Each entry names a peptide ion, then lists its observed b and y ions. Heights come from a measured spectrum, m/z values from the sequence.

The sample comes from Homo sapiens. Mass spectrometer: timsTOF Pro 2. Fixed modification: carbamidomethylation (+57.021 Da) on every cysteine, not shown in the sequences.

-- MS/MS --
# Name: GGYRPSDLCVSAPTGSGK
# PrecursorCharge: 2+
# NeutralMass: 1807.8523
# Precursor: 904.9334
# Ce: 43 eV
(348.1878, 97) (y4)
(449.2354, 57) (y5)
(546.2882, 100) (y6)
(617.3253, 91) (y7)
(704.3574, 67) (y8)
(733.3264, 45) (b7)
(803.4258, 62) (y9)
(846.4105, 75) (b8)
(963.4564, 64) (y10)
(1076.5405, 59) (y11)
(1192.5415, 92) (b11)
(1263.5786, 39) (b12)

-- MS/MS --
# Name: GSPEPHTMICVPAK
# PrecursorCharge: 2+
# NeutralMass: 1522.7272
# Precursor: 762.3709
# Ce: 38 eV
(315.2027, 100) (y3)
(371.1561, 33) (b4)
(605.2678, 45) (b6)
(818.4263, 56) (y7)
(837.3560, 77) (b8)
(919.4740, 37) (y8)
(950.4400, 34) (b9)
(1056.5328, 24) (y9)
(1153.5857, 36) (y10)
(1209.5391, 36) (b11)

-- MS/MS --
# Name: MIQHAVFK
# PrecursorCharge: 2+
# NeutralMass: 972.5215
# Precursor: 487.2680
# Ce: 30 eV
(294.1812, 14) (y2)
(373.1904, 72) (b3)
(393.2496, 50) (y3)
(464.2867, 100) (y4)
(510.2493, 73) (b4)
(581.2864, 34) (b5)
(601.3456, 46) (y5)
(680.3549, 38) (b6)
(729.4042, 64) (y6)
(827.4233, 35) (b7)
(842.4883, 41) (y7)

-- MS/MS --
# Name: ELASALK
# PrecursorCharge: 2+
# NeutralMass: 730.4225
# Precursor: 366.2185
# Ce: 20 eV
(260.1969, 23) (y2)
(331.2340, 14) (y3)
(401.2031, 17) (b4)
(418.2660, 59) (y4)
(472.2402, 16) (b5)
(489.3031, 100) (y5)
(602.3872, 19) (y6)

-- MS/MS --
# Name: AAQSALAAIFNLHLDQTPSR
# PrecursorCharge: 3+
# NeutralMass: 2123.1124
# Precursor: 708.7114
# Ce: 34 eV
(429.2092, 94) (b5)
(477.2436, 84) (y8 2+)
(542.2933, 37) (b6)
(703.3369, 60) (y6)
(720.8834, 100) (y12 2+)
(756.4019, 54) (y13 2+)
(791.9205, 67) (y14 2+)
(816.4210, 39) (y7)
(848.4625, 49) (y15 2+)
(883.9810, 45) (y16 2+)
(927.4971, 60) (y17 2+)
(953.4799, 43) (y8)
(1066.5640, 82) (y9)
(1180.6069, 47) (y10)
(1327.6753, 31) (y11)

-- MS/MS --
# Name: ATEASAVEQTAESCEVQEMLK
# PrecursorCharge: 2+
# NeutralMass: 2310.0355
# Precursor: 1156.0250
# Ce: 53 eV
(391.2374, 80) (y3)
(520.2800, 26) (y4)
(531.2409, 100) (b6)
(630.3093, 35) (b7)
(648.3385, 40) (y5)
(747.4069, 27) (y6)
(759.3519, 56) (b8)
(887.4105, 54) (b9)
(988.4582, 69) (b10)
(1036.4802, 28) (y8)
(1123.5122, 43) (y9)
(1188.5378, 26) (b12)
(1252.5548, 35) (y10)
(1275.5699, 31) (b13)
(1323.5919, 38) (y11)
(1681.7407, 11) (y14)

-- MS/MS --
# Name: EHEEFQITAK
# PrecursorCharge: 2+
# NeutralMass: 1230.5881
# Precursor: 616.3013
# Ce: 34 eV
(319.1976, 47) (y3)
(560.3402, 55) (y5)
(672.2624, 100) (b5)
(707.4086, 42) (y6)
(800.3210, 27) (b6)
(836.4512, 31) (y7)
(913.4050, 23) (b7)
(965.4938, 53) (y8)

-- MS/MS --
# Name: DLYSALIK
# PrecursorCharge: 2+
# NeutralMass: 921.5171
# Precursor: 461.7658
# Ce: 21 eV
(229.1183, 30) (b2)
(392.1816, 17) (b3)
(479.2137, 25) (b4)
(531.3501, 27) (y5)
(663.3348, 10) (b6)
(694.4134, 100) (y6)
(807.4975, 14) (y7)

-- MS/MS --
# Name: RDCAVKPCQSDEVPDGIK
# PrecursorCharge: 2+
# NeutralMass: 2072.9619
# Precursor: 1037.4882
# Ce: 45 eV
(317.2183, 97) (y3)
(529.2980, 100) (y5)
(628.3665, 70) (y6)
(730.3665, 49) (b6)
(757.4091, 72) (y7)
(959.4680, 47) (y9)
(1344.6100, 28) (y12)

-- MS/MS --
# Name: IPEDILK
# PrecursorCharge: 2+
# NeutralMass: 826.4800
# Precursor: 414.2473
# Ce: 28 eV
(373.2809, 52) (y3)
(455.2137, 33) (b4)
(488.3079, 100) (y4)
(568.2977, 48) (b5)
(617.3505, 37) (y5)
(714.4033, 37) (y6)

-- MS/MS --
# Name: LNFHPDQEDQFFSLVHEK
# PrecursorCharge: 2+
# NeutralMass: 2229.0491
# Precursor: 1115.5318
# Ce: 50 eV
(413.2143, 89) (y3)
(512.2616, 71) (b4)
(512.2827, 100) (y4)
(625.3668, 68) (y5)
(712.3988, 95) (y6)
(724.3413, 34) (b6)
(859.4672, 78) (y7)
(981.4424, 73) (b8)
(1134.5942, 68) (y9)
(1249.6212, 98) (y10)

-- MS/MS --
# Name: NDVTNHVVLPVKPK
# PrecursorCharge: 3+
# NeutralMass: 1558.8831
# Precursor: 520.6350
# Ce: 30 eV
(244.1656, 34) (y2)
(508.8344, 40) (y9 2+)
(568.3817, 98) (y5)
(616.3797, 77) (y11 2+)
(665.9139, 49) (y12 2+)
(681.4658, 30) (y6)
(723.4274, 100) (y13 2+)
(780.3635, 25) (b7)
(780.5342, 28) (y7)
(879.4319, 18) (b8)
(879.6026, 33) (y8)

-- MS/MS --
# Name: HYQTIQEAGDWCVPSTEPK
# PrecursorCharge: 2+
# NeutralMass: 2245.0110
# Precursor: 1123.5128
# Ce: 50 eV
(373.2082, 9) (y3)
(561.2878, 89) (y5)
(643.3198, 65) (b5)
(658.3406, 70) (y6)
(757.4091, 100) (y7)
(1346.6045, 70) (y12)
(1489.6165, 9) (b12)

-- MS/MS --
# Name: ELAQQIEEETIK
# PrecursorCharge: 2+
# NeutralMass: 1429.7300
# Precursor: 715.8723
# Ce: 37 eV
(243.1339, 83) (b2)
(260.1969, 62) (y2)
(314.1711, 88) (b3)
(361.2445, 100) (y3)
(442.2296, 38) (b4)
(490.2871, 49) (y4)
(570.2882, 53) (b5)
(619.3297, 66) (y5)
(683.3723, 53) (b6)
(748.3723, 64) (y6)
(861.4564, 98) (y7)
(989.5150, 76) (y8)
(1117.5735, 97) (y9)
(1188.6107, 40) (y10)